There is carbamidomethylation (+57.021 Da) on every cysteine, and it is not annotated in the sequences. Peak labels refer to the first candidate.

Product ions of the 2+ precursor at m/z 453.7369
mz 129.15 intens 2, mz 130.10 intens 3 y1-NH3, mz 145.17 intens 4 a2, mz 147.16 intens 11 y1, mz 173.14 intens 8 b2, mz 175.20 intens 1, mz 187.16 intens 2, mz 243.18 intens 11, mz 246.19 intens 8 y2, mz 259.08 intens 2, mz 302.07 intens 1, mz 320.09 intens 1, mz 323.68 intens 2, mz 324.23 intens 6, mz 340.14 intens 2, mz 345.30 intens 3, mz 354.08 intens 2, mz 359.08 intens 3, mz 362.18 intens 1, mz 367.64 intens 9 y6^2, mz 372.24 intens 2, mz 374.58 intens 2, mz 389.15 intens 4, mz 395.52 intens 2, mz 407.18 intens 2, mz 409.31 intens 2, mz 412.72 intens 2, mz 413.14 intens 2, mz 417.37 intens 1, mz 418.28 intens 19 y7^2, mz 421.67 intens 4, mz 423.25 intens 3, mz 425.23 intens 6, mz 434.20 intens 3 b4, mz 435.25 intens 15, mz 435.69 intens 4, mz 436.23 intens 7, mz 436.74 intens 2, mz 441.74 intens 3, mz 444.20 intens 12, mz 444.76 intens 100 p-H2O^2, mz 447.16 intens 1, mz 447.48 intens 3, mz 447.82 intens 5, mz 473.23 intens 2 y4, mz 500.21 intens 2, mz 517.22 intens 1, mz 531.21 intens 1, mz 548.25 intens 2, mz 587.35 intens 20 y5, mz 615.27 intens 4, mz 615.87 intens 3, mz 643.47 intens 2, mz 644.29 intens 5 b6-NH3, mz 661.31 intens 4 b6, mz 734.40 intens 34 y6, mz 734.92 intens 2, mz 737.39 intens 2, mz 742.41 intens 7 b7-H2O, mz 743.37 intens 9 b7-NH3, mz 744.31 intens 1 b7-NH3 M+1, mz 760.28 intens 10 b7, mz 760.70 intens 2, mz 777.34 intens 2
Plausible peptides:
#1 ATM(+15.99)NNLVK, 0.99
PTMs: oxidation on M3
Formula: C37H67N11O13S
Calculated mass: 905.4641 Da
Matched intensity: 64%
Bonds covered: 6 of 7
Protein: 60S ribosomal protein L7 (AB1Y20_013660, A0AB34IG56)
Protein's organism: Prymnesium parvum
Order not fixed by the main ion series: N5-L6

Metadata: The sample material stems from Prymnesium parvum. Experimental condition: strain: 12B1; material: lyophilized cell pellet; extract: tryptic peptides (urea/SDS lysate). Protein cleavage by trypsin. MS instrument: Orbitrap Fusion | fragmentation: CID. Low-resolution MS/MS; allow 0.5 m/z on fragment masses.